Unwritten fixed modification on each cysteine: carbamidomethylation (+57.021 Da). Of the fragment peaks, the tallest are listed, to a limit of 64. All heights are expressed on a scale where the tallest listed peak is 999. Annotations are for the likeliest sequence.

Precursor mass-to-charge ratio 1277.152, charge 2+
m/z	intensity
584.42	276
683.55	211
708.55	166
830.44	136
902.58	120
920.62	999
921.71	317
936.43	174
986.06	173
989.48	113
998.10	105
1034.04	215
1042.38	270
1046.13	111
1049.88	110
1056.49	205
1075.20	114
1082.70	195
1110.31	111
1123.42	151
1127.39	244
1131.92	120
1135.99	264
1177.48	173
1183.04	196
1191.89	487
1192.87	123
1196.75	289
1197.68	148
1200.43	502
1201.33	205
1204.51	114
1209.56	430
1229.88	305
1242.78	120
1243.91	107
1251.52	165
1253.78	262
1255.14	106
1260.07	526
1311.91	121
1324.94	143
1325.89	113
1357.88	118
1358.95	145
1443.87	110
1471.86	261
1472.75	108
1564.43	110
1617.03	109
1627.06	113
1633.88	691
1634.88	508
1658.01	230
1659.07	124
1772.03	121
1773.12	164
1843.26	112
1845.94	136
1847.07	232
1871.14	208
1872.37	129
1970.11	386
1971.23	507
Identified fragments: 584.42 is y4, 683.55 is y5, 708.55 is b5, 902.58 is b7-H2O, 920.62 is b7, 921.71 is b7 isotope, 1082.70 is y8, 1131.92 is y18^2, 1196.75 is b9, 1197.68 is b9 isotope, 1200.43 is b19^2, 1229.88 is y9, 1253.78 is b10, 1324.94 is b11, 1325.89 is b11 isotope, 1357.88 is y11, 1443.87 is a12, 1471.86 is b12, 1472.75 is b12 isotope, 1633.88 is y13, 1634.88 is y13 isotope, 1658.01 is b13, 1659.07 is b13 isotope, 1772.03 is b14, 1773.12 is b14 isotope, 1845.94 is y15, 1871.14 is b15, 1970.11 is b16, 1971.23 is b16 isotope
Best match: YQNK(+8)R(+10)PDYIGAFWNVVNWEK(+8) (confidence 99%)
Modifications: a heavy SILAC label on K4, a heavy SILAC label on R5 and a heavy SILAC label on K20
Bonds covered: 12 of 19
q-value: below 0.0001

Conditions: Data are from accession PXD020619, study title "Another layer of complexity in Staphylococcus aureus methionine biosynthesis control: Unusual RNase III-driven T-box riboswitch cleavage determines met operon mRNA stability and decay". Derived from Staphylococcus aureus subsp. aureus str. Newman. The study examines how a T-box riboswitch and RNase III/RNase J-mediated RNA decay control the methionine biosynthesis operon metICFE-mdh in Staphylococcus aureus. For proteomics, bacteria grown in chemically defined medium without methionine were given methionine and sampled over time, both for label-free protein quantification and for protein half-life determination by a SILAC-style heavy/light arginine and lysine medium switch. Enzymatic digestion was performed using trypsin. Fragmented using CID. Low-resolution MS/MS; allow 0.5 m/z on fragment masses.